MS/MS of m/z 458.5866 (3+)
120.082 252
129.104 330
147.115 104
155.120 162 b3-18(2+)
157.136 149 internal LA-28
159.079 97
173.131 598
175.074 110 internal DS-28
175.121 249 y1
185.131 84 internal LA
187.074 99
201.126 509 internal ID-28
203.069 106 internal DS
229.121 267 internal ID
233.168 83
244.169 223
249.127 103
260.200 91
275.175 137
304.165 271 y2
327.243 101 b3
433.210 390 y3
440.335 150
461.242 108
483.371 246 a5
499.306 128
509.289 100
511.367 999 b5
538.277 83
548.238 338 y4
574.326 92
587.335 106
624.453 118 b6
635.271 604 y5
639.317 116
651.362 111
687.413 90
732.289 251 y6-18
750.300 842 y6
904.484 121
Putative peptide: KVVLAIDSDEER (99%)
Precursor error: +13.2 ppm; Intensity explained: 64%; Bond coverage: 8 of 11; Stretches of unproven order: K1-V3, L4-A5

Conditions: Recorded for this sample: material: bacterial cells; medium: meat simulation medium; time: exponential growth phase. Proteins were digested with trypsin. Instrument: Q Exactive HF-X; fragmentation: HCD.